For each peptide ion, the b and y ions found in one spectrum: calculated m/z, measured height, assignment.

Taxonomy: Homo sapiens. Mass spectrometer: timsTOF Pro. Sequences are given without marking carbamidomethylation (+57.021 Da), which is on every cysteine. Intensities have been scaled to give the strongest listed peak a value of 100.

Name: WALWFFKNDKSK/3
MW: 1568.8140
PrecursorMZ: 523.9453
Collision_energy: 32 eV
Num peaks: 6
234.145 42 y2
507.274 48 y8(2+)
591.310 27 y5
719.405 24 y6
866.473 100 y7
1013.541 10 y8

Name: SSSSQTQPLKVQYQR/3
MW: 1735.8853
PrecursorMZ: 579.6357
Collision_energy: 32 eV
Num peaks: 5
594.299 41 y4
693.368 75 y5
694.886 100 y11(2+)
821.463 37 y6
1031.600 43 y8

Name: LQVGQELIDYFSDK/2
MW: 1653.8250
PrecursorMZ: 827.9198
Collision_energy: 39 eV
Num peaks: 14
242.150 60 b2
341.218 58 b3
349.172 44 y3
398.240 51 b4
496.240 45 y4
526.298 42 b5
655.341 38 b6
774.330 63 y6
887.415 42 y7
1000.499 100 y8
1129.541 17 y9
1159.599 29 b10
1314.621 37 y11
1413.690 30 y12

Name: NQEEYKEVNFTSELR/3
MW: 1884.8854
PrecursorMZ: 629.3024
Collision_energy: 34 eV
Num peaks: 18
243.109 74 b2
303.166 60 y5(2+)
372.151 41 b3
417.246 55 y3
483.256 52 y8(2+)
504.278 61 y4
605.325 76 y5
611.825 70 y10(2+)
693.357 39 y11(2+)
752.394 100 y6
757.878 39 y12(2+)
792.352 12 b6
822.399 50 y13(2+)
866.437 5 y7
921.395 45 b7
965.505 38 y8
1094.548 34 y9
1134.506 28 b9

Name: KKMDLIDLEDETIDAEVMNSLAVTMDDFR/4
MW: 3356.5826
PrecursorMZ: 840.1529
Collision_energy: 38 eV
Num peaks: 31
322.187 47 y2
422.733 44 b7(2+)
437.214 17 y3
442.203 58 y7(2+)
503.265 36 b4
552.241 42 y4
601.310 60 b10(2+)
616.349 49 b5
665.832 58 b11(2+)
683.282 100 y5
700.321 39 y12(2+)
716.355 50 b12(2+)
729.433 56 b6
772.897 33 b13(2+)
784.329 77 y6
830.411 60 b14(2+)
844.460 40 b7
865.930 35 b15(2+)
883.398 43 y7
930.451 46 b16(2+)
954.435 49 y8
957.544 19 b8
979.985 41 b17(2+)
1045.505 52 b18(2+)
1067.519 31 y9
1086.586 54 b9
1102.527 38 b19(2+)
1146.043 37 b20(2+)
1154.551 34 y10
1201.613 13 b10
1238.103 31 b22(2+)

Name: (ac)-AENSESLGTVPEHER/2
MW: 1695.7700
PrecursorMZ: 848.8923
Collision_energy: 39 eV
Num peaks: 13
357.140 100 b3
444.173 52 b4
573.215 63 b5
660.247 88 b6
667.316 75 y5
766.384 80 y6
773.331 74 b7
830.353 38 b8
867.432 10 y7
924.453 93 y8
931.400 33 b9
1037.537 47 y9
1124.569 48 y10

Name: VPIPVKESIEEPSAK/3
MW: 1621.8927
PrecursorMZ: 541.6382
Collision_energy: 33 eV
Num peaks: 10
402.235 46 y4
531.277 40 y5
559.290 100 y10(2+)
657.351 49 y12(2+)
660.320 25 y6
713.893 48 y13(2+)
860.436 94 y8
989.479 15 y9
1117.573 19 y10
1313.695 32 y12

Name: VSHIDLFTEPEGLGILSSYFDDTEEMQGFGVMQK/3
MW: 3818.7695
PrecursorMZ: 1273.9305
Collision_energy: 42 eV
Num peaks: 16
406.212 45 y3
505.280 49 y4
562.302 47 y5
709.370 44 y6
748.375 72 b14(2+)
861.459 100 b16(2+)
913.478 60 b8
948.491 91 b18(2+)
962.908 59 y16(2+)
1025.491 40 y9
1042.520 41 b9
1049.940 49 y18(2+)
1103.557 45 b20(2+)
1106.482 96 y19(2+)
1276.588 77 y23(2+)
1527.700 41 b27(2+)

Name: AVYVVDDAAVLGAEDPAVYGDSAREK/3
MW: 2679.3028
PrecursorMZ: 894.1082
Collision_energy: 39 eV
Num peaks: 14
334.176 50 b3
433.245 52 b4
512.757 45 y9(2+)
532.313 41 b5
596.801 100 y11(2+)
762.374 32 y7
782.866 63 y15(2+)
839.408 81 y16(2+)
924.460 45 y18(2+)
925.437 35 y8
1075.006 28 y21(2+)
1124.540 70 y22(2+)
1174.074 65 y23(2+)
1255.606 32 y24(2+)

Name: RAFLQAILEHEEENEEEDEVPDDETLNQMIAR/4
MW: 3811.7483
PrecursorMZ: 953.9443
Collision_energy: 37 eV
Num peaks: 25
359.240 26 y3
653.309 29 y11(2+)
687.394 33 b6
701.835 97 y12(2+)
719.378 28 b12(2+)
732.382 100 y6
751.369 43 y13(2+)
815.891 61 y14(2+)
840.921 61 b14(2+)
845.466 44 y7
905.442 51 b15(2+)
913.562 21 b8
937.925 37 y16(2+)
946.514 24 y8
969.963 52 b16(2+)
1034.484 46 b17(2+)
1042.604 29 b9
1075.556 23 y9
1091.998 44 b18(2+)
1156.519 96 b19(2+)
1179.663 6 b10
1190.583 34 y10
1206.053 67 b20(2+)
1402.663 43 y12
1501.732 11 y13

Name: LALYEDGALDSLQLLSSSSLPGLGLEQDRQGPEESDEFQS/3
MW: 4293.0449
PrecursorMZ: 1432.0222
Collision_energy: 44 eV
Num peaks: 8
381.177 58 y3
705.345 72 b6
946.488 56 b9
975.919 35 y17(2+)
1109.498 41 y20(2+)
1209.556 100 y22(2+)
1253.072 42 y23(2+)
1615.858 8 b15

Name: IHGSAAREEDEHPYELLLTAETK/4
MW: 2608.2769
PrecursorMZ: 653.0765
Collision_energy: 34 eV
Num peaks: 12
308.172 100 b3
466.241 11 b5
549.288 89 y5
598.271 65 b11(2+)
639.353 84 y11(2+)
662.372 41 y6
775.456 95 y7
861.379 83 b15(2+)
888.540 81 y8
917.921 88 b16(2+)
1017.583 43 y9
1180.646 67 y10

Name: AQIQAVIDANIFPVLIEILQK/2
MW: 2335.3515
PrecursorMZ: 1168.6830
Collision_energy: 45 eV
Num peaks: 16
313.187 84 b3
388.255 53 y3
441.246 46 b4
512.283 68 b5
611.351 93 b6
630.382 71 y5
724.435 60 b7
743.466 78 y6
839.462 18 b8
856.550 65 y7
1024.542 51 b10
1052.671 49 y9
1137.626 100 b11
1284.695 45 b12
1312.824 22 y11
1426.867 35 y12